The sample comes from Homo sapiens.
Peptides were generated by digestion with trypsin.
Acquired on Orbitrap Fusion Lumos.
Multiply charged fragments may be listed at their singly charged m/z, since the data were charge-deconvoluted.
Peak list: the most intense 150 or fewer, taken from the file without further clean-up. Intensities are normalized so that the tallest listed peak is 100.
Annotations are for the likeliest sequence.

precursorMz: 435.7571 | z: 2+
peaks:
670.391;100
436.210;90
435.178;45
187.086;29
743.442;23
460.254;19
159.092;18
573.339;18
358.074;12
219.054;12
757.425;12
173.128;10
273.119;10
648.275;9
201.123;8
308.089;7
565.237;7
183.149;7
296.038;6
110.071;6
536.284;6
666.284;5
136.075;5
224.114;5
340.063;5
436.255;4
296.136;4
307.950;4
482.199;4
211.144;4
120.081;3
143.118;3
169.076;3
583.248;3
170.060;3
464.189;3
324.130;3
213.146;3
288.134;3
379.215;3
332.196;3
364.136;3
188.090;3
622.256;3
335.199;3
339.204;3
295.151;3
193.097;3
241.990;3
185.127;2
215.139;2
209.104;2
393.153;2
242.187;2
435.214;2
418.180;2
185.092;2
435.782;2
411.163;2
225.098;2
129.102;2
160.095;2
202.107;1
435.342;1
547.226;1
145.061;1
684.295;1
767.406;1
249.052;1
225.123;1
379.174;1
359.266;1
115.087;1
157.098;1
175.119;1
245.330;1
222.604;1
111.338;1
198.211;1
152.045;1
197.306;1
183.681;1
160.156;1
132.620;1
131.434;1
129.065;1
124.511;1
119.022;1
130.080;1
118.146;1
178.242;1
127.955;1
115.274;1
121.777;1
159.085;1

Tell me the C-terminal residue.
Arginine, symbol R.

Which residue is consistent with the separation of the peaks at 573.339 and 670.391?
A residue mass of 97.053, that of proline (P), matches the observed gap of 97.052.

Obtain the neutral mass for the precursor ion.
Result 869.500 Da; calc: (m/z − 1.00728) × 2.

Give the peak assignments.
120.081 is imm. F | 157.098 is SP-CO internal | 173.128 is a2 | 183.149 is PL-CO internal | 185.092 is SP internal | 185.127 is y1 | 201.123 is b2 | 211.144 is PL internal | 332.196 is y2 | 339.204 is PLQ internal | 379.215 is y6^2 | 460.254 is y3 | 573.339 is y4 | 670.391 is y5 | 757.425 is y6

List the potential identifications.
ISPLQFR(+10) [98%]

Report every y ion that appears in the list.
y1, y2, y3, y4, y5 and y6.

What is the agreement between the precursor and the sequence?
Calculation gives m/z 435.7572, hence an error of -0.2 ppm.